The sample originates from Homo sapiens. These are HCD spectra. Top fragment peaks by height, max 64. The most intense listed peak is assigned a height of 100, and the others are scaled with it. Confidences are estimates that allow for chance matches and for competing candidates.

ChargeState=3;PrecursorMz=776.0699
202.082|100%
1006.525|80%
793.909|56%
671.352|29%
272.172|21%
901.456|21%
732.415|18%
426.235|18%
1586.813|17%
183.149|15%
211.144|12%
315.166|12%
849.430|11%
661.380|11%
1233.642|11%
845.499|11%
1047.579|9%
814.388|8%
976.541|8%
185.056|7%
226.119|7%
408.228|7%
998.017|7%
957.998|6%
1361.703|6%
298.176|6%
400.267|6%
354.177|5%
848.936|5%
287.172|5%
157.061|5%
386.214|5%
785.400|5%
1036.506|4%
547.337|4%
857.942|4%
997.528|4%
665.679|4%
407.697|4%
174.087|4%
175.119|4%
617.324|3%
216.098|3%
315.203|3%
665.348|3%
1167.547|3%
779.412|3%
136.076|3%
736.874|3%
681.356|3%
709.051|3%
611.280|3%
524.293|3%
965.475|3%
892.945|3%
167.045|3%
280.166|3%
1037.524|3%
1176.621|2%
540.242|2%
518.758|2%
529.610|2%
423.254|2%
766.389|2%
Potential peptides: {"SNIPLSQPQQGEAMLANFKPR": "99%"}
PTMs: none | Chemical formula: C101H164N30O31S | Calculated mass: 2325.1899 Da | Bonds covered: 18 of 20 | From protein: Gigaxonin (GAN, Q9H2C0) | Protein's organism: Homo sapiens
Identified fragments: {"175.12": "y_1", "272.17": "y_2", "400.27": "y_3", "547.34": "y_4", "661.38": "y_5", "732.42": "y_6", "845.50": "y_7", "423.25": "y_7++", "976.54": "y_8", "1047.58": "y_9", "524.29": "y_9++", "1176.62": "y_10", "1233.64": "y_11", "617.32": "y_11++", "1361.70": "y_12", "681.36": "y_12++", "1586.81": "y_14", "793.91": "y_14++", "857.94": "y_15++", "901.46": "y_16++", "958.00": "y_17++", "1006.53": "y_18++", "671.35": "y_18+++", "709.05": "y_19+++", "202.08": "b_2", "315.17": "b_3", "736.87": "y_13-NH3++", "785.40": "y_14-NH3++", "848.94": "y_15-H2O++", "849.43": "y_15-NH3++", "892.95": "y_16-NH3++", "997.53": "y_18-H2O++", "998.02": "y_18-NH3++", "185.06": "b_2-NH3", "174.09": "a_2", "287.17": "a_3", "183.15": "internal IP-CO", "211.14": "internal IP", "216.10": "internal SQ", "226.12": "internal QP", "280.17": "internal PLS-H2O", "298.18": "internal PLS", "354.18": "internal QPQ", "426.24": "internal PLSQ", "540.24": "internal PQQGE", "611.28": "internal PQQGEA"}